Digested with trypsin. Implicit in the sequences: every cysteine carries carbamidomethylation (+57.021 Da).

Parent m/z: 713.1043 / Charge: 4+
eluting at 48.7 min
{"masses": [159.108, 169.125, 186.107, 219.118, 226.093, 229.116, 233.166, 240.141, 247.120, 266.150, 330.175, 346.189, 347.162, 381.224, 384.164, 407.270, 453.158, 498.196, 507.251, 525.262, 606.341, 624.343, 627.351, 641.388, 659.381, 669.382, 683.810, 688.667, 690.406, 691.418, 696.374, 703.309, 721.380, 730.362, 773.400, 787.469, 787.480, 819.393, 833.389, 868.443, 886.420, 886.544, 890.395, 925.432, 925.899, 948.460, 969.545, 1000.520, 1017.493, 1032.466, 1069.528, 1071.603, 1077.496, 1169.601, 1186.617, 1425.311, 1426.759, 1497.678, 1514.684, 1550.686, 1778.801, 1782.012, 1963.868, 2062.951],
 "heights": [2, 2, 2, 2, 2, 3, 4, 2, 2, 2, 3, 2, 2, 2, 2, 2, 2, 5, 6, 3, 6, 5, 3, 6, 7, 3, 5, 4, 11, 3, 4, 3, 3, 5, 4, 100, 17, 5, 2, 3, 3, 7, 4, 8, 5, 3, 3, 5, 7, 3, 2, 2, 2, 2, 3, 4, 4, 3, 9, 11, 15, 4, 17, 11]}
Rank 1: SPHQNRLDEETNELDANVPPVSFLK - 90%
Modified residues: none | Elemental formula: C123H193N35O43 | Theoretical neutral mass: 2848.3992 Da | Precursor mass error: -3.9 ppm | Backbone bonds with an ion: 10 of 24 | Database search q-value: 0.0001 | Neutral mass: 2848.388 Da
Peak identities: 229.116 is internal LD, 407.270 is y3, 641.388 is y12-H2O^2, 690.406 is y6, 691.418 is y6 isotope, 703.309 is b6-NH3, 787.469 is y7, 886.544 is y8, 925.432 is b16^2, 948.460 is b8, 1071.603 is y10, 1077.496 is b9, 1169.601 is y11-NH3, 1186.617 is y11, 1550.686 is b13, 1778.801 is b15, 1963.868 is b17, 2062.951 is b18